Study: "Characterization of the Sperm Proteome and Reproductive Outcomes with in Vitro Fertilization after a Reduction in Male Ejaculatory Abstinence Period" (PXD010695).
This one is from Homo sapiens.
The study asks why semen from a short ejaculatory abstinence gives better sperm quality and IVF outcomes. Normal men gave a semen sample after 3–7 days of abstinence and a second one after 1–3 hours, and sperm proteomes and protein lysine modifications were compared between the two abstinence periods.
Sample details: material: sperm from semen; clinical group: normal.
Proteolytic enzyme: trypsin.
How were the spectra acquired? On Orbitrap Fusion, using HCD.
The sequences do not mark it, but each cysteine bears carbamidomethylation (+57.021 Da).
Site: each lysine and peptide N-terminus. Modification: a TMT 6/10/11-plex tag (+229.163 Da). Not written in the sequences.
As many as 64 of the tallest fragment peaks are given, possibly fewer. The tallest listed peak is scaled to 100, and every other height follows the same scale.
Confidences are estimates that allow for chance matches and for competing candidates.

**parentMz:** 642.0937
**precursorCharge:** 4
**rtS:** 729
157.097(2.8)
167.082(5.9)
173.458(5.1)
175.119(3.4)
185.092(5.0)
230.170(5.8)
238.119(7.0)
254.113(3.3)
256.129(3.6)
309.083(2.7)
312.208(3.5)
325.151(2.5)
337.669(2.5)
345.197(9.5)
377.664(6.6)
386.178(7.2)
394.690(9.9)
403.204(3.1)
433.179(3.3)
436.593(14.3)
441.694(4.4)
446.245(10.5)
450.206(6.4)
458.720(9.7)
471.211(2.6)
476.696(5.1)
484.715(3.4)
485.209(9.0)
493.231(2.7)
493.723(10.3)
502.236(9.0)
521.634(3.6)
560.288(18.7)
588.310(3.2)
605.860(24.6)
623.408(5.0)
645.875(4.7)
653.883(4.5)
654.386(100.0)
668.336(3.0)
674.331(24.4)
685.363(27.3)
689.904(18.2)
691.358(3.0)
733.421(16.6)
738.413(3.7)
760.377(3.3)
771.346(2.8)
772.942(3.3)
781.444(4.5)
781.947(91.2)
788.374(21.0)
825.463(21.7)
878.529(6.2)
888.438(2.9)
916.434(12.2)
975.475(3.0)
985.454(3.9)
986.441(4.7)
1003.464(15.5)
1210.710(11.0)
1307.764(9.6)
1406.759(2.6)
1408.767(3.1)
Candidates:
* N(deam)TNNNQSPSAPPAKPPSTQR [confident]
PTMs: deamidation on N1 | Monoisotopic mass: 2564.3349 Da | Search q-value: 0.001 | Source protein: A-kinase anchor protein 4 (AKAP4, Q5JQC9) | Organism: Homo sapiens | Order not fixed by the main ion series: P12-K14, P16-Q19
Peak assignments:
157.097,int. SP-CO
167.082,int. SP-H2O
175.119,y1
185.092,int. SP
230.170,intact tag
238.119,int. PSA-H2O
256.129,int. PSA
345.197,b1
436.593,y10+++
446.245,b2
521.634,y13+++
560.288,b3
588.310,y5
605.860,y9++
623.408,int. PPAK
645.875,y10-NH3++
654.386,y10++
668.336,y6-NH3
674.331,b4
685.363,y6
689.904,y11++
733.421,y12++
760.377,a5
771.346,b5-NH3
772.942,y13-H2O++
781.947,y13++
788.374,b5
825.463,y14++
888.438,a6
916.434,b6
975.475,a7
985.454,b7-H2O
986.441,b7-NH3
1003.464,b7
1210.710,y9
1307.764,y10